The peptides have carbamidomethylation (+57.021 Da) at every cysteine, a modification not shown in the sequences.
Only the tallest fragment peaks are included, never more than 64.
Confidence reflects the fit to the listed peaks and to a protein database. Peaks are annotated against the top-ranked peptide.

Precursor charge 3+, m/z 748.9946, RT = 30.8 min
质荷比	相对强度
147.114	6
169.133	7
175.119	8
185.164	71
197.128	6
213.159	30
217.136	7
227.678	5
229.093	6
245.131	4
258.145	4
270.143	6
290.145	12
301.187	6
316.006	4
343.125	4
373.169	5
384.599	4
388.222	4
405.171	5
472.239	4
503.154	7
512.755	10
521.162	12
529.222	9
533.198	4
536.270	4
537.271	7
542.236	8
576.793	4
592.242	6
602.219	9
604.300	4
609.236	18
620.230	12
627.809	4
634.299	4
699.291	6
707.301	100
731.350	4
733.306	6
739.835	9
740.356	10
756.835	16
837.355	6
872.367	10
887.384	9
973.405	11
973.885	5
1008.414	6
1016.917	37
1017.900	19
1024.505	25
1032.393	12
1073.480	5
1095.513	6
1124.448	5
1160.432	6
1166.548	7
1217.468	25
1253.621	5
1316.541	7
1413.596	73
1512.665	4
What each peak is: [(175.119, "y1"), (290.145, "y2"), (405.171, "y3"), (542.236, "y4"), (872.367, "y7"), (1032.393, "y8"), (1217.468, "y10"), (609.236, "y10(2+)"), (1316.541, "y11"), (1413.596, "y12"), (707.301, "y12(2+)"), (1512.665, "y13"), (756.835, "y13(2+)"), (887.384, "y15(2+)"), (973.405, "y17(2+)"), (1016.917, "y18(2+)"), (213.159, "b2"), (472.239, "b5"), (185.164, "a2"), (169.133, "internal VP-CO"), (197.128, "internal VP"), (258.145, "internal LSG"), (373.169, "internal LSGD")]
Best hit: VLSGDTCVPVGQCGCLHDDR
ID confidence: 99%
Mods: only the fixed ones
Molecular formula: C89H145N29O33S3
Calculated monoisotopic mass: 2243.9722 Da
Explained intensity: 63%
Bond coverage: 13 of 19
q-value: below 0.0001
Measured neutral mass: 2243.962 Da

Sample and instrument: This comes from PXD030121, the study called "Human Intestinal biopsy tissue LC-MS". Sample organism: Homo sapiens. Experimental condition: material: colon biopsy tissue; clinical group: severe ulcerative colitis; treatment: none (no infliximab history). Proteins were cut into peptides with trypsin. Fragmentation: HCD; instrument: Orbitrap Exploris 480.